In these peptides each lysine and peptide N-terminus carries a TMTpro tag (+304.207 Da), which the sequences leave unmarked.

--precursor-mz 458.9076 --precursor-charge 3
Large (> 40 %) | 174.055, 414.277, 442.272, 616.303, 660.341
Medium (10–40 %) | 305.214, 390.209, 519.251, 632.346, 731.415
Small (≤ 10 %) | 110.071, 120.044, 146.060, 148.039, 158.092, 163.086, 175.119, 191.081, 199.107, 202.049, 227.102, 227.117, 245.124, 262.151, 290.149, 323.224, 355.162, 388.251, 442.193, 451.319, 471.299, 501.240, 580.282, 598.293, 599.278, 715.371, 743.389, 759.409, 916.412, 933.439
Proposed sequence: HW[Dioxidation]VPEQSR - 90%
Formula: C54[13C]7H92N16[15N]2O18; Theoretical neutral mass: 1373.7013 Da; Error: -0.2 ppm; Share of listed intensity explained: 82%; Bonds covered: 7 of 7; Source protein: GDH/6PGL endoplasmic bifunctional protein (H6pd, Q8CFX1); Protein positions: 382-389; Order not fixed by the main ion series: none
Annotated peaks: Imm-H at 110.071; y1-NH3 at 158.092; y1 at 175.119; internal PE-CO at 199.107; internal PE at 227.102; y2-NH3 at 245.124; y2 at 262.151; intact tag at 305.214; internal PEQ at 355.162; y3 at 390.209; a1 at 414.277; internal PEQS at 442.193; b1 at 442.272; y4-H2O at 501.240; y4 at 519.251; y5-H2O at 598.293; y5-NH3 at 599.278; y5 at 616.303; a2 at 632.346; b2 at 660.341; y6 at 715.371; a3 at 731.415; b3 at 759.409; y7-NH3 at 916.412; y7 at 933.439

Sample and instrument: Source organism: Mus musculus. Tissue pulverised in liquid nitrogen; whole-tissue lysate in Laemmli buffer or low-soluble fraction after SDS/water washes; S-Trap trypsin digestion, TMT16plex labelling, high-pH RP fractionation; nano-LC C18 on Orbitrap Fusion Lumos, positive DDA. The sample: strain: C57BL/6J; genotype: wild type; mixed in run: ages 6, 15, 24 and 30 months. Enzymatic digestion was performed using trypsin. Tandem mass spectra were obtained on Orbitrap Fusion Lumos.